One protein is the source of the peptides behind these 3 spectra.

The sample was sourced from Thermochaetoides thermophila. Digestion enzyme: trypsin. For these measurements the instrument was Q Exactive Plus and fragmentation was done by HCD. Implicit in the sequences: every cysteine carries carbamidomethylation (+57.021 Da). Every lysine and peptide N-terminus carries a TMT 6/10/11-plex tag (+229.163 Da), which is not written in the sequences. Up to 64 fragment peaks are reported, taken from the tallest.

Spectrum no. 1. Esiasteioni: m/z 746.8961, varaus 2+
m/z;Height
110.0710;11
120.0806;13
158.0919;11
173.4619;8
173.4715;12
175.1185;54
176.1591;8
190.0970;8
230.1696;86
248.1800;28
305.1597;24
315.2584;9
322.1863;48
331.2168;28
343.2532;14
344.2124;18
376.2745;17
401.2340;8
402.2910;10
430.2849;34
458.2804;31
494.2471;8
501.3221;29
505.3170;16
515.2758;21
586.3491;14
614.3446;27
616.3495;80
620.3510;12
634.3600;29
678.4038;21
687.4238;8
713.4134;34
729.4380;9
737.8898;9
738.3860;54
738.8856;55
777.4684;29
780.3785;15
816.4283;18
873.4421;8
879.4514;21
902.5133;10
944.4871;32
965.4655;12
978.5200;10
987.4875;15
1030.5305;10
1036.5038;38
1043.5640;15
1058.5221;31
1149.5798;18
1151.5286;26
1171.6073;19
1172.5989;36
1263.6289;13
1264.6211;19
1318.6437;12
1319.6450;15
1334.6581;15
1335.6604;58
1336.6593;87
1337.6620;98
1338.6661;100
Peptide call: NGNVVCGGALFR (prob. 99%)
Identified fragments: 175.12 [y1] | 322.19 [y2] | 620.35 [y6] | 780.38 [y7] | 879.45 [y8] | 978.52 [y9] | 1149.58 [y11] | 344.21 [b1] | 401.23 [b2] | 515.28 [b3] | 614.34 [b4] | 713.41 [b5] | 873.44 [b6] | 987.49 [b8] | 1058.52 [b9] | 1171.61 [b10] | 158.09 [y1-NH3] | 305.16 [y2-NH3] | 586.35 [a4] | 1030.53 [a9] | 737.89 [p-H2O²⁺] | 738.39 [p-NH3²⁺] | 120.08 [Imm-F] | 230.17 [whole tag] | 738.89 [p-NH3²⁺ isotope]

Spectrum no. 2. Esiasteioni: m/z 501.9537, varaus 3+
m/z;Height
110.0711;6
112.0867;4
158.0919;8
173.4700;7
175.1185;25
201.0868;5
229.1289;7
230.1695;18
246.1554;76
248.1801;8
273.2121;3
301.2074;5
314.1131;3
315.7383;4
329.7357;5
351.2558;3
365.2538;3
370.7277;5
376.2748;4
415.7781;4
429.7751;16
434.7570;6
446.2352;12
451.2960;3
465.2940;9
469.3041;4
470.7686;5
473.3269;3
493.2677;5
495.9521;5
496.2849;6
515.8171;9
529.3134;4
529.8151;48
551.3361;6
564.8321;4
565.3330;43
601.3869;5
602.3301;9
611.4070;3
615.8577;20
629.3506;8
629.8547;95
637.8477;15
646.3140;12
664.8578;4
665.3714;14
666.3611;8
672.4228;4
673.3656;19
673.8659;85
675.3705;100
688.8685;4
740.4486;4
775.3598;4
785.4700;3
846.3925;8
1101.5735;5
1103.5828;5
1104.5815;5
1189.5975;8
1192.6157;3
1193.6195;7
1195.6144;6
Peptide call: AKAEAEAEAR (prob. 99%)
Identified fragments: 175.12 [y1] | 246.16 [y2] | 446.24 [y4] | 646.31 [y6] | 775.36 [y7] | 846.39 [y8] | 602.33 [y9²⁺] | 301.21 [b1] | 329.74 [b2²⁺] | 365.25 [b3²⁺] | 429.78 [b4²⁺] | 465.29 [b5²⁺] | 529.82 [b6²⁺] | 565.33 [b7²⁺] | 629.85 [b8²⁺] | 665.37 [b9²⁺] | 158.09 [y1-NH3] | 229.13 [y2-NH3] | 273.21 [a1] | 495.95 [p-H2O³⁺] | 201.09 [int AE] | 112.09 [Imm-R-NH3] | 230.17 [whole tag] | 496.28 [p-H2O³⁺ isotope]

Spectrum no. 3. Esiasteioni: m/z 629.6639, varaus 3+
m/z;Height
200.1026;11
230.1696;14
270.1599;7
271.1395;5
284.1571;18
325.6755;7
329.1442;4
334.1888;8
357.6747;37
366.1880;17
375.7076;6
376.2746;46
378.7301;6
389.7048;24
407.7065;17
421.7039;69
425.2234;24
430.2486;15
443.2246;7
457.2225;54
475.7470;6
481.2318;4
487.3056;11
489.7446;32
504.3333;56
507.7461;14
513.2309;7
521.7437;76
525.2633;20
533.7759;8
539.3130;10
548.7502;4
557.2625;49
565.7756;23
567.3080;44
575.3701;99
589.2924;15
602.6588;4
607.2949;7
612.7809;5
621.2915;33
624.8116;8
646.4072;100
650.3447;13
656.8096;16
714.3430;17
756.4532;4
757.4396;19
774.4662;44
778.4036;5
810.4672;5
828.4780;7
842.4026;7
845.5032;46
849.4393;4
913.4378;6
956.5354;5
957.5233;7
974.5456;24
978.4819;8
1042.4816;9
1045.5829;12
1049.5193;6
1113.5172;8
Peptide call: AEHM(+15.99)QAEAQAAQK (prob. 99%)
Identified fragments: 376.27 [y1] | 504.33 [y2] | 575.37 [y3] | 646.41 [y4] | 774.47 [y5] | 845.50 [y6] | 974.55 [y7] | 1045.58 [y8] | 430.25 [b2] | 567.31 [b3] | 284.16 [b3²⁺] | 714.34 [b4] | 357.67 [b4²⁺] | 842.40 [b5] | 421.70 [b5²⁺] | 913.44 [b6] | 457.22 [b6²⁺] | 1042.48 [b7] | 521.74 [b7²⁺] | 1113.52 [b8] | 557.26 [b8²⁺] | 621.29 [b9²⁺] | 656.81 [b10²⁺] | 487.31 [y2-NH3] | 757.44 [y5-NH3] | 828.48 [y6-NH3] | 956.54 [y7-H2O] | 957.52 [y7-NH3] | 650.34 [b4-CH4SO] | 778.40 [b5-CH4SO] | 849.44 [b6-CH4SO] | 978.48 [b7-CH4SO] | 513.23 [b7-NH3²⁺] | 1049.52 [b8-CH4SO] | 548.75 [b8-NH3²⁺] | 612.78 [b9-NH3²⁺] | 539.31 [a3] | 200.10 [int QA] | 271.14 [int AQA] | 329.14 [int QAE] | 230.17 [whole tag]

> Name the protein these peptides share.
MIF4G domain-containing protein (CTHT_0071550, G0SFP0, Chaetomium thermophilum).